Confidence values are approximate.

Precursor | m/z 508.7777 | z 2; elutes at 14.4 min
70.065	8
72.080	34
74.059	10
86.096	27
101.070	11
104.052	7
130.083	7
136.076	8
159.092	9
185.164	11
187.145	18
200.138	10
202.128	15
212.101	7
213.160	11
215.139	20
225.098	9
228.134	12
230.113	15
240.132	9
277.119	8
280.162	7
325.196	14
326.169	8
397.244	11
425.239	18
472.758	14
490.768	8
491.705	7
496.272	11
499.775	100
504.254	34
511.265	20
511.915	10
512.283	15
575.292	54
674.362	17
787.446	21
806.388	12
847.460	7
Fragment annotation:
504.254 → y4
575.292 → y5 +A
674.362 → y6 +V
787.446 → y7 +L
230.113 → b2 +QT
212.101 → b2-H2O
326.169 → b3-NH3
425.239 → b4-NH3
496.272 → b5-NH3
101.070 → a1
499.775 → parent-H2O^2
185.164 → int LV-CO
187.145 → int TL-CO
213.160 → int LV
215.139 → int TL
228.134 → int VAG
72.080 → imm. V
74.059 → imm. T
86.096 → imm. L/I
159.092 → imm. W
Ranking: {"QTLVAGNWK": "almost certain"}
Calculated monoisotopic mass: 1015.5451 Da | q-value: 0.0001 | From protein: Triosephosphate isomerase (tpiA, G4T1R5) | Protein's organism: Methylotuvimicrobium alcaliphilum

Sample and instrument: This sample is of Methylotuvimicrobium alcaliphilum 20Z origin. Sample details: material: cells; medium: Pi medium with methane. Peptides were produced with trypsin as the protease. Which instrument? 6550 iFunnel Q-TOF LC/MS.